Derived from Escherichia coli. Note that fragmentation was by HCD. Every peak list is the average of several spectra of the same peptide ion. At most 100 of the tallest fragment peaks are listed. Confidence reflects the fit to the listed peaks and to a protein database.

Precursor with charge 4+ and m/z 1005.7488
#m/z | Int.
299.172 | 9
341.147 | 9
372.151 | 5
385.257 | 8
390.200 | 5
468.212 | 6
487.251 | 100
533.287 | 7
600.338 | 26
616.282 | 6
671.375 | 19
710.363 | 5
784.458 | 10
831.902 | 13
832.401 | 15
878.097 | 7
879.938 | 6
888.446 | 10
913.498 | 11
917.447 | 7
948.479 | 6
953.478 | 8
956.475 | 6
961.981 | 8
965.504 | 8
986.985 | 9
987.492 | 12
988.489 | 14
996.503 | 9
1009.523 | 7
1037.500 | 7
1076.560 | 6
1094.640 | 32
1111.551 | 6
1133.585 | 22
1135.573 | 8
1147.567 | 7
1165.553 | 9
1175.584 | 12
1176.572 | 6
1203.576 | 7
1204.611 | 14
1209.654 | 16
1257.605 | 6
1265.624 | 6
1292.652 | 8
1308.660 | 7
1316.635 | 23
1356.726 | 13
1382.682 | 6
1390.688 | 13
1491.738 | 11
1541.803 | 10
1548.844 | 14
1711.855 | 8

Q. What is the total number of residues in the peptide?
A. 38 amino acid residues.

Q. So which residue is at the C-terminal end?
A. The residue is lysine (K).

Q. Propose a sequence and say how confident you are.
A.
  QAVEGMKPFFGVQAGDLFIATTGYTGEAGYEIALPNEK - firm

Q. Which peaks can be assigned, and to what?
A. 487.251 y4, 600.338 y5, 1316.635 y12-NH3, 1133.585 y10, 671.375 y6, 832.401 b16 2+ 13C, 988.489 b9, 1204.611 y11, 1390.688 y13, 831.902 b16 2+, 1491.738 y14, 913.498 y8, 784.458 y7, 888.446 b17 2+, 299.172 b3, 341.147 int PNE, 961.981 b18 2+, 1135.573 b10, 1009.523 b19-H2O 2+, 1265.624 y24 2+, 468.212 b5-NH3, 1076.560 y9, 616.282 b6, 879.938 b17-NH3 2+, 390.200 y3, 710.363 b13 2+, 372.151 int QAGD

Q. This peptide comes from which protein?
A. Aminomethyltransferase (gcvT, P27248), residues 166 to 203.

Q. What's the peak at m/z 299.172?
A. The annotation at m/z 299.172 is b3, which stands for the first 3 residues (QAV), charge 1+.